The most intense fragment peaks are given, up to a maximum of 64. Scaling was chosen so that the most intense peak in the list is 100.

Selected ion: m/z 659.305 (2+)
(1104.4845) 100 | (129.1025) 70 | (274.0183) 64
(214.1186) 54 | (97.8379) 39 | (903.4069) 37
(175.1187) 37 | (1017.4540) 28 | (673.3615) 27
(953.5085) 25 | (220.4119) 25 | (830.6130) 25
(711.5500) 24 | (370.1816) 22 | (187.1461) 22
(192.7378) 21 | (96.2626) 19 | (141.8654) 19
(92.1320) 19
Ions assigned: 175.1187 y1, 214.1186 b2, 673.3615 y6, 903.4069 y8, 1017.4540 y9, 1104.4845 y10
Hits:
1. VNSNS[Formyl]DAANLER (prob. 40%)
Precursor neutral mass: 1316.595 Da

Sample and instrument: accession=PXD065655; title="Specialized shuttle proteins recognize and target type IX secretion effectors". Sample origin: Flavobacterium johnsoniae. Enzymatic digestion was performed using trypsin. Instrument: Q Exactive Plus. The software merged each recognised isotope cluster into one peak at charge 1.